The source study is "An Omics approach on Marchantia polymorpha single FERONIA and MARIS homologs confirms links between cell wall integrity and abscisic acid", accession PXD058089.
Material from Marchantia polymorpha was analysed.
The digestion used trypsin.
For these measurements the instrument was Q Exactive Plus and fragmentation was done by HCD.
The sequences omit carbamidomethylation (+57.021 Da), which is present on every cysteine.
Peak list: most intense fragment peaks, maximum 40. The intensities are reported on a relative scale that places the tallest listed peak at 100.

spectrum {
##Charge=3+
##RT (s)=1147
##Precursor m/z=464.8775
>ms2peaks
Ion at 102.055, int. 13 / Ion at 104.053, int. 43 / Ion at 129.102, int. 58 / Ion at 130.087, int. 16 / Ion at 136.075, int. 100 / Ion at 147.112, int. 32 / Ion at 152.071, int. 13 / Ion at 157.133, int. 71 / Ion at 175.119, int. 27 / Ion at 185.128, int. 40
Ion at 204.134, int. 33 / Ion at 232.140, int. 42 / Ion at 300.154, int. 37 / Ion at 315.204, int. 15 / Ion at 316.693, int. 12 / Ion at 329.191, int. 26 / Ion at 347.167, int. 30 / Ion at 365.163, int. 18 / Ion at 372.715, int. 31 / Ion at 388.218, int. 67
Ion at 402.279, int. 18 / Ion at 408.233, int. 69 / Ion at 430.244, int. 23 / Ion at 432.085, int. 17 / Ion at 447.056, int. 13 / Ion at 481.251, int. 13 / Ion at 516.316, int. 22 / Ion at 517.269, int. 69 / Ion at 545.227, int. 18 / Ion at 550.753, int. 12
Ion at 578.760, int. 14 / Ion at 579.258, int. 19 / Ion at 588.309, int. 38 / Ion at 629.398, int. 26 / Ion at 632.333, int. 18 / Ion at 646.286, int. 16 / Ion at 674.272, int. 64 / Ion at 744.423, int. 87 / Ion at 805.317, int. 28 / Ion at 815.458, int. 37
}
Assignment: TDRGDEMASTGPR - secure, 99%
Formula: C53H89N19O23S | Theoretical neutral mass: 1391.6099 Da | Mass error: +0.5 ppm | Matched intensity: 27% | Backbone bonds with an ion: 8 of 12 | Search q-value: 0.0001 | Residues the ladder does not order: D2-D5, G11-P12
Peaks accounted for: 175.119 = y(1), 329.191 = y(3), 430.244 = y(4), 517.269 = y(5), 588.309 = y(6), 646.286 = y(12) 2+, 545.227 = b(5), 674.272 = b(6), 805.317 = b(7), 102.055 = E immonium, 104.053 = M immonium